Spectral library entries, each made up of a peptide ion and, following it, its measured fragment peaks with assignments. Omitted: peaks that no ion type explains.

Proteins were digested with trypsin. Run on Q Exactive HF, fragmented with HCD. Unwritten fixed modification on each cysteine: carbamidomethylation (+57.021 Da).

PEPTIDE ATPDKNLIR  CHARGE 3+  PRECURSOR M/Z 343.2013
1. 74.061 (37.3) Imm-T
2. 84.081 (21.6) Imm-K-NH3
3. 86.097 (33.5) Imm-L/I
4. 145.097 (100.0) a2
5. 173.092 (41.8) b2
6. 175.119 (64.7) y1
7. 185.093 (31.7) int. PD-CO
8. 213.087 (16.9) int. PD
9. 228.135 (5.9) int. NL
10. 244.128 (8.9) int. DK
11. 271.178 (8.1) y2-NH3
12. 288.203 (48.7) y2
13. 401.288 (44.4) y3
14. 428.258 (8.3) y7++
15. 498.302 (5.4) y4-NH3
16. 515.331 (76.0) y4
17. 643.425 (65.4) y5
18. 741.419 (6.1) y6-NH3
19. 758.455 (69.1) y6
Conf.: 0.99

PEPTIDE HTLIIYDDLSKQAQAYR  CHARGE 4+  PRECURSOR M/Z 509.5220
1. 175.120 (16.4) y1
2. 201.123 (27.9) int. LS
3. 215.140 (7.5) int. TL
4. 216.135 (30.9) int. SK
5. 231.063 (10.3) int. DD
6. 239.115 (72.9) b2
7. 279.098 (8.6) int. YD
8. 338.179 (7.8) y2
9. 352.198 (35.1) b3
10. 394.125 (14.7) int. YDD
11. 409.222 (27.5) y3
12. 437.288 (11.7) a4
13. 447.269 (8.7) b4-H2O
14. 465.282 (100.0) b4
15. 537.280 (7.9) y4
16. 578.363 (48.4) b5
17. 608.320 (60.8) y5
18. 647.830 (8.2) y11++
19. 719.345 (13.8) y6-NH3
20. 736.377 (84.6) y6
21. 864.467 (13.2) y7
22. 951.496 (31.9) y8
Conf.: 0.99

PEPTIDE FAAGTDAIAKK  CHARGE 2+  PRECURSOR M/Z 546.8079
1. 84.082 (20.2) Imm-K-NH3
2. 86.097 (34.9) Imm-L/I
3. 120.081 (100.0) Imm-F
4. 129.103 (61.6) y1-H2O
5. 147.113 (11.3) y1
6. 159.078 (3.2) int. GT
7. 191.118 (60.2) a2
8. 200.140 (12.7) int. AK
9. 219.113 (45.7) b2
10. 272.139 (6.3) b3-H2O
11. 275.208 (6.5) y2
12. 290.148 (4.0) b3
13. 346.244 (12.3) y3
14. 530.364 (6.7) y5
15. 645.393 (3.7) y6
16. 803.460 (18.9) y8
17. 874.502 (30.5) y9
18. 945.533 (6.1) y10
Conf.: 0.99